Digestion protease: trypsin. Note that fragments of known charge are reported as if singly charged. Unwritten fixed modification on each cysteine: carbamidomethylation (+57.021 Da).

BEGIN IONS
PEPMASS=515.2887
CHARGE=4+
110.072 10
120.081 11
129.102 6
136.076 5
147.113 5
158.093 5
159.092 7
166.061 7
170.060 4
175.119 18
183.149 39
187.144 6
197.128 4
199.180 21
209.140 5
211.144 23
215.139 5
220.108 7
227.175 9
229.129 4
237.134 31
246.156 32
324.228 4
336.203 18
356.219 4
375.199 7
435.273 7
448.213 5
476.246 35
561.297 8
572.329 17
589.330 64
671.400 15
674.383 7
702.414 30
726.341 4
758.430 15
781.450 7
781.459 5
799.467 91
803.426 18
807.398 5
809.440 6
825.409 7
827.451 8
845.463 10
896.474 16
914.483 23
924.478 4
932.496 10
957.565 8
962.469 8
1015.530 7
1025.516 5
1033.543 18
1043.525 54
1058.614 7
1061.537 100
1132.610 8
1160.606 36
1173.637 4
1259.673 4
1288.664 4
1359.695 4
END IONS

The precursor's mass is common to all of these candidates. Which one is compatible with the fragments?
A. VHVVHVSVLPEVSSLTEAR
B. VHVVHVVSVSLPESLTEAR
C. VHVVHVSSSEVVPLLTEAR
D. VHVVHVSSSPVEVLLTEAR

The peptide is VHVVHVSSSEVVPLLTEAR (C).

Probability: 99%
Fragment matches: 110.072 (imm(H)), 158.093 (y1-NH3), 175.119 (y1), 183.149 (int. PL-CO), 187.144 (int. LT-CO), 197.128 (int. VP), 199.180 (int. LL-CO), 209.140 (a2), 211.144 (int. PL), 215.139 (int. LT), 227.175 (int. LL), 229.129 (y2-NH3), 237.134 (b2), 246.156 (y2), 324.228 (int. PLL), 336.203 (b3), 375.199 (y3), 435.273 (b4), 476.246 (y4), 572.329 (b5), 589.330 (y5), 671.400 (b6), 702.414 (y6), 758.430 (b7), 781.459 (y7-H2O), 799.467 (y7), 803.426 (y15-H2O++), 827.451 (b8-H2O), 845.463 (b8), 914.483 (b9-H2O), 932.496 (b9), 1033.543 (a10), 1043.525 (b10-H2O), 1061.537 (b10), 1132.610 (a11), 1160.606 (b11), 1259.673 (b12)